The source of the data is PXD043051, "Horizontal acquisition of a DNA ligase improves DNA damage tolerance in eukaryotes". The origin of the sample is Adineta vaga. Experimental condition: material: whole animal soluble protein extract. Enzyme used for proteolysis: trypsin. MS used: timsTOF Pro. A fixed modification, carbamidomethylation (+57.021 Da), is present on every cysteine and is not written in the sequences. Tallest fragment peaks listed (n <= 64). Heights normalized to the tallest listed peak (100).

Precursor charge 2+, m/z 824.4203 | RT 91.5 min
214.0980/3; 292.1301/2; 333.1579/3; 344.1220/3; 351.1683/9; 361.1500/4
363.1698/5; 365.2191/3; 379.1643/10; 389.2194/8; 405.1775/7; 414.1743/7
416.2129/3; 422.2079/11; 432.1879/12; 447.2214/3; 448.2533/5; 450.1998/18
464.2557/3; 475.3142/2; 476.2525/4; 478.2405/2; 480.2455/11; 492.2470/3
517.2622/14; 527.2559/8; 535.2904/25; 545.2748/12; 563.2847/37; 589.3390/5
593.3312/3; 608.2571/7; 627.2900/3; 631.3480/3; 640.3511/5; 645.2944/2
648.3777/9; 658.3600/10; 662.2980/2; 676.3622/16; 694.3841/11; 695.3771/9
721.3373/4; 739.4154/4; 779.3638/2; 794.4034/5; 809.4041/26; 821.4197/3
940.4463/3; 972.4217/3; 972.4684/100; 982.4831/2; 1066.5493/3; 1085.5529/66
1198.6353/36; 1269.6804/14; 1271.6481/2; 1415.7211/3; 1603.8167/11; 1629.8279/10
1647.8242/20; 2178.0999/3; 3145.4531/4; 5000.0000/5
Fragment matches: internal SGF at 292.1301, a4 at 351.1683, b4-H2O at 361.1500, internal SGFA at 363.1698, y3 at 365.2191, b4 at 379.1643, internal GFAL at 389.2194, b5-H2O at 432.1879, internal LDFA at 447.2214, b5 at 450.1998, y4 at 480.2455, a6 at 535.2904, b6-H2O at 545.2748, b6 at 563.2847, y5 at 593.3312, a7 at 648.3777, b7-H2O at 658.3600, b7 at 676.3622, y6 at 694.3841, y7 at 809.4041, b8-H2O at 821.4197, y8 at 972.4684, y9 at 1085.5529, y10 at 1198.6353, y11 at 1269.6804, precursor at 1647.8242
Candidate peptides:
1) SSGFALIYDTLDFAK 0.99
Elemental formula: C77H114N16O24
Error: +4.2 ppm
Cleavages seen: 9 of 14
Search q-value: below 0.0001
Stretches of unproven order: S1-F4, F13-K15